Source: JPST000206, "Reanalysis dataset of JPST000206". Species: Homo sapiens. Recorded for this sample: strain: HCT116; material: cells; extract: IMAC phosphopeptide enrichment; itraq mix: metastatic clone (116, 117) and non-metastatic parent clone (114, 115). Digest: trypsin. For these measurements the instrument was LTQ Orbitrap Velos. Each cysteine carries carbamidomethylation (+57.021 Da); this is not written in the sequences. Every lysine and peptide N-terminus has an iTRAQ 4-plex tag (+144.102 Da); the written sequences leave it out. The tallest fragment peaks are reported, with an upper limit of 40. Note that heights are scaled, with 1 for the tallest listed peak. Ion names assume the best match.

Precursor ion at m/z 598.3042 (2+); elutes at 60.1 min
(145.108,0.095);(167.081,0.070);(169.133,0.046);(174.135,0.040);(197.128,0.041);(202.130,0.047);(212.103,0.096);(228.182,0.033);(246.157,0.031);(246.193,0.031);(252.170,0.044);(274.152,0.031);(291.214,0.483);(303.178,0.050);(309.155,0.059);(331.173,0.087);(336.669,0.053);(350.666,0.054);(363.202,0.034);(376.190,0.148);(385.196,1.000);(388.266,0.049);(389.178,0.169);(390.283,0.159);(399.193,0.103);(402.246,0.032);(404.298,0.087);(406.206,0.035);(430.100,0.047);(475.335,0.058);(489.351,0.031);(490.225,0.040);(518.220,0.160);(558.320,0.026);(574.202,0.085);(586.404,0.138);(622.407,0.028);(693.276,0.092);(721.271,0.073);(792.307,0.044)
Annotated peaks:
y1 +K: 291.214
y2 +I: 404.298
y3 +A: 475.335
y4 +F: 622.407
b1 +G: 202.130
b2 +E: 331.173
b3 +Y(ph): 574.202
b4 +F: 721.271
b5 +A: 792.307
a1: 174.135
a2: 303.178
a4: 693.276
whole tag: 145.108
Ranked matches:
  GEY(ph)FAIK - 99%
Mods: phosphorylation on Y3
Bonds covered: 6 of 6
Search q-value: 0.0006
Source protein: Protein kinase C delta type (PRKCD, Q05655)
Position in protein: 372-378
Observed mass: 1194.594 Da
Order not fixed by the main ion series: none